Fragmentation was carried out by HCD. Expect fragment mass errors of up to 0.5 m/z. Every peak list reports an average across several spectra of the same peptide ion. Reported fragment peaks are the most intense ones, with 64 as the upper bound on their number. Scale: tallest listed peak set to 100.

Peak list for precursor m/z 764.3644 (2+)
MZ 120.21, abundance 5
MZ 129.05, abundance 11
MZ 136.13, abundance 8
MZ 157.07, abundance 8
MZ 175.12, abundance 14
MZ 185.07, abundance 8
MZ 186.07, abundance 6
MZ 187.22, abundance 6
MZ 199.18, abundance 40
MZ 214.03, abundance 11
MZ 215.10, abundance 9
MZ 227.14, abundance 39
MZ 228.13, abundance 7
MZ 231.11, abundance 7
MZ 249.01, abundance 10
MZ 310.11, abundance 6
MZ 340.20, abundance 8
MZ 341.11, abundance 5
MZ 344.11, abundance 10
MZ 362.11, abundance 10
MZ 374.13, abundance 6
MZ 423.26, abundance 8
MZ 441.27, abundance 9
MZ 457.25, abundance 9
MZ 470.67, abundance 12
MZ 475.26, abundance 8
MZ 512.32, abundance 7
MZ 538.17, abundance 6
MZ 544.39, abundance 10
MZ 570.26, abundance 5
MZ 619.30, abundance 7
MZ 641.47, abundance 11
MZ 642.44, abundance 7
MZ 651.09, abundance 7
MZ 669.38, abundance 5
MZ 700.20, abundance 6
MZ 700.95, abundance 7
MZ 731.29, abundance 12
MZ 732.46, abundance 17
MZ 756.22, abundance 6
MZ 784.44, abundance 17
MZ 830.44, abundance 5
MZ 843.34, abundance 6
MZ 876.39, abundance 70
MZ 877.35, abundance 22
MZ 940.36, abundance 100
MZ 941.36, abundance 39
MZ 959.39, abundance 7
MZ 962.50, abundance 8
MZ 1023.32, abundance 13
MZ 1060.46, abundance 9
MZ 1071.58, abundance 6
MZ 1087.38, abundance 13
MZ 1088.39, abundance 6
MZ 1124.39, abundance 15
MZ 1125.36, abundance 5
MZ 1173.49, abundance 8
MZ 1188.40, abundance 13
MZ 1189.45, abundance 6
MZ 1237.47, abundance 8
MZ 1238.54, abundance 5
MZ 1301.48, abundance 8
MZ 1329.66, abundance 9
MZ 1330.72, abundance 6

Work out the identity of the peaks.
y1 (175.12), y4 (538.17), y5 (669.38), y6 (756.22), y7 (843.34), y8 (940.36), y8^2 (470.67), y9 (1087.38), y9^2 (544.39), y10 (1188.40), y11 (1301.48), b2 (227.14), b3 (340.20), b4 (441.27), y1-H2O (157.07), b4-H2O (423.26), b5-H2O (570.26), a2 (199.18), a9 (962.50), y8 13C (941.36), y9 13C (1088.39), y10 13C (1189.45)

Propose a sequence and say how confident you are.
LILTM(+15.99)PSSMSM(+15.99)ER [90%]; LILTM(+15.99)PSSM(+15.99)SMER [10%]